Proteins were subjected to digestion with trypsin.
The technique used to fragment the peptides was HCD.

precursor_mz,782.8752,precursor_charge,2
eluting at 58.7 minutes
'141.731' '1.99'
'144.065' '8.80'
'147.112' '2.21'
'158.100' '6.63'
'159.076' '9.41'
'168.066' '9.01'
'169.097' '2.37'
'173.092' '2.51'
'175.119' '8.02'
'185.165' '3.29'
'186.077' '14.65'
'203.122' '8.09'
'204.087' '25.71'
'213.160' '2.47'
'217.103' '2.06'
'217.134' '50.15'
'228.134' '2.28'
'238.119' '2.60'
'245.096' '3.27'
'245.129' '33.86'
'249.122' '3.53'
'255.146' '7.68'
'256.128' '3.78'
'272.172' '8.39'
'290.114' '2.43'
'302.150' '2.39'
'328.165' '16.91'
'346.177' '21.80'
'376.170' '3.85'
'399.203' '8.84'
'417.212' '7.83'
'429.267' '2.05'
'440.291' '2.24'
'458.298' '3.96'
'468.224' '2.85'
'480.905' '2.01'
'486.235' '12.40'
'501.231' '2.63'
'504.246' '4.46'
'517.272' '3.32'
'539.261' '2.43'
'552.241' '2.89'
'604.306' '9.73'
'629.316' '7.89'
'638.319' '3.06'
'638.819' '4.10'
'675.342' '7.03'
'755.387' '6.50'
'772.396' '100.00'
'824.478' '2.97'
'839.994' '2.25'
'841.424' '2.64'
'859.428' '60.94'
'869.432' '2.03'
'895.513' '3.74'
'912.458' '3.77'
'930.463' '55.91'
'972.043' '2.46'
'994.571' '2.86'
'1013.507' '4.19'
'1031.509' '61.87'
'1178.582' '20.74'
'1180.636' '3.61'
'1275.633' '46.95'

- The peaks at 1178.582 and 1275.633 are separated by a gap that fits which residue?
  Spacing 97.051 -> proline (P), residue mass 97.053.

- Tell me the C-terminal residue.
  R = arginine.

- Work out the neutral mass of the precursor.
  The value is 1563.736 Da, the product of (m/z − 1.00728) and 2.

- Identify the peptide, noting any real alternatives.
  SAMPFTASPASSSAPR
Confidence in the match: confident

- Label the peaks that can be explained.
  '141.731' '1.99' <none>
'144.065' '8.80' <none>
'147.112' '2.21' <none>
'158.100' '6.63' <none>
'159.076' '9.41' <b2>
'168.066' '9.01' <none>
'169.097' '2.37' <int. PA>
'173.092' '2.51' <int. TA>
'175.119' '8.02' <y1>
'185.165' '3.29' <none>
'186.077' '14.65' <none>
'203.122' '8.09' <none>
'204.087' '25.71' <none>
'213.160' '2.47' <none>
'217.103' '2.06' <none>
'217.134' '50.15' <int. PF-28>
'228.134' '2.28' <none>
'238.119' '2.60' <int. ASP-18>
'245.096' '3.27' <none>
'245.129' '33.86' <int. PF>
'249.122' '3.53' <int. FT>
'255.146' '7.68' <y2-17>
'256.128' '3.78' <int. ASP>
'272.172' '8.39' <y2>
'290.114' '2.43' <b3>
'302.150' '2.39' <none>
'328.165' '16.91' <int. PFT-18>
'346.177' '21.80' <int. PFT>
'376.170' '3.85' <int. MPF>
'399.203' '8.84' <none>
'417.212' '7.83' <int. PFTA>
'429.267' '2.05' <none>
'440.291' '2.24' <none>
'458.298' '3.96' <none>
'468.224' '2.85' <none>
'480.905' '2.01' <none>
'486.235' '12.40' <none>
'501.231' '2.63' <int. PASSSA>
'504.246' '4.46' <int. PFTAS>
'517.272' '3.32' <y5>
'539.261' '2.43' <none>
'552.241' '2.89' <none>
'604.306' '9.73' <y6>
'629.316' '7.89' <y13-18(2+)>
'638.319' '3.06' <y13(2+)>
'638.819' '4.10' <y13(2+) 13C>
'675.342' '7.03' <y7>
'755.387' '6.50' <none>
'772.396' '100.00' <y8>
'824.478' '2.97' <none>
'839.994' '2.25' <none>
'841.424' '2.64' <y9-18>
'859.428' '60.94' <y9>
'869.432' '2.03' <none>
'895.513' '3.74' <none>
'912.458' '3.77' <y10-18>
'930.463' '55.91' <y10>
'972.043' '2.46' <none>
'994.571' '2.86' <none>
'1013.507' '4.19' <y11-18>
'1031.509' '61.87' <y11>
'1178.582' '20.74' <y12>
'1180.636' '3.61' <none>
'1275.633' '46.95' <y13>

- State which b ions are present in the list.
  b2 and b3.

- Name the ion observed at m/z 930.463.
  That peak, m/z 930.463, is y10: the last 10 residues (ASPASSSAPR), charge 1+.

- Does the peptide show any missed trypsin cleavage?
  Count: 0.